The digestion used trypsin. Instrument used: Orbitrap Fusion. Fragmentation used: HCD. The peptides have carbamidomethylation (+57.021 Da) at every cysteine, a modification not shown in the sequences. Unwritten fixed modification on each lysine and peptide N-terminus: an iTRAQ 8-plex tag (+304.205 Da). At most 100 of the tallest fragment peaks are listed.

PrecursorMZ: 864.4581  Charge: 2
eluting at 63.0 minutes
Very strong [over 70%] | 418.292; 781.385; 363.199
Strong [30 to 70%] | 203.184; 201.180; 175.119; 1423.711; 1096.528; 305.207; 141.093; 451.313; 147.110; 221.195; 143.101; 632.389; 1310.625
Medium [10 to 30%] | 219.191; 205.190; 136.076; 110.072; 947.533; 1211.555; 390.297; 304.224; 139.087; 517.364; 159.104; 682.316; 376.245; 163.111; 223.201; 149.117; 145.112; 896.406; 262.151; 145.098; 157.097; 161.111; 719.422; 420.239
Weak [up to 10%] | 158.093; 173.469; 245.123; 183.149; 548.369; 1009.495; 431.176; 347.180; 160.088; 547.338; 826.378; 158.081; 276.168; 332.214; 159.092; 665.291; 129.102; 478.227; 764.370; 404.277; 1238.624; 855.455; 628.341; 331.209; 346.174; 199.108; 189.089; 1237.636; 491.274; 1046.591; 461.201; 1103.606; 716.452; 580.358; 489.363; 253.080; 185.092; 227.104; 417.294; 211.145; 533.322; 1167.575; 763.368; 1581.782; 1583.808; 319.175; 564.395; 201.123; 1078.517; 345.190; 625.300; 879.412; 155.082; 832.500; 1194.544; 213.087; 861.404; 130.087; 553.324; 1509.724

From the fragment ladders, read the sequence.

The 2+ precursor at m/z 864.4581 corresponds to a neutral mass of 1726.902 Da.

Start at 19.018 (water plus a proton) and follow the y series from the C-terminus:
y1 175.119: +156.101 = R
y2 262.151: +87.032 = S
y3 363.199: +101.048 = T
y4 478.227: +115.028 = D
y5 625.300: +147.073 = F
y6 682.316: +57.016 = G
y7 781.385: +99.069 = V
y8 896.406: +115.021 = D
y9 1009.495: +113.089 = L/I
y10 1096.528: +87.033 = S
y11 1211.555: +115.027 = D
y12 1310.625: +99.070 = V
Intact peptide (MH+) less the final y ion: 417.28 = L/I with the terminal +304.21

b ladder as read from the N-terminus, with a proton (1.007) as the base:
b1 418.292: +417.285 = L/I with the terminal +304.21
b2 517.364: +99.072 = V
b3 632.389: +115.025 = D
b4 719.422: +87.033 = S
b5 832.500: +113.078 = L/I
b6 947.533: +115.033 = D
b7 1046.591: +99.058 = V
b8 1103.606: +57.015 = G

The sequence assigned to this spectrum is LVDSLDVGFDTSR, and its computed mass is 1726.904 Da. These steps cannot tell L from I.

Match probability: 0.99
Assigned peaks:
| m/z | ion |
|---|---|
| 129.102 | int(VG-28) |
| 157.097 | int(VG) |
| 158.093 | y(1)-17 |
| 175.119 | y(1) |
| 189.089 | int(TS) |
| 201.123 | int(SL) |
| 245.123 | y(2)-17 |
| 262.151 | y(2) |
| 345.190 | y(3)-18 |
| 346.174 | y(3)-17 |
| 363.199 | y(3) |
| 390.297 | a(1) |
| 418.292 | b(1) |
| 431.176 | int(DSLD) |
| 461.201 | y(4)-17 |
| 478.227 | y(4) |
| 489.363 | a(2) |
| 517.364 | b(2) |
| 625.300 | y(5) |
| 632.389 | b(3) |
| 665.291 | y(6)-17 |
| 682.316 | y(6) |
| 719.422 | b(4) |
| 763.368 | y(7)-18 |
| 764.370 | y(7)-17 |
| 781.385 | y(7) |
| 832.500 | b(5) |
| 855.455 | prec-18^2+ |
| 896.406 | y(8) |
| 947.533 | b(6) |
| 1009.495 | y(9) |
| 1046.591 | b(7) |
| 1078.517 | y(10)-18 |
| 1096.528 | y(10) |
| 1103.606 | b(8) |
| 1194.544 | y(11)-17 |
| 1211.555 | y(11) |
| 1310.625 | y(12) |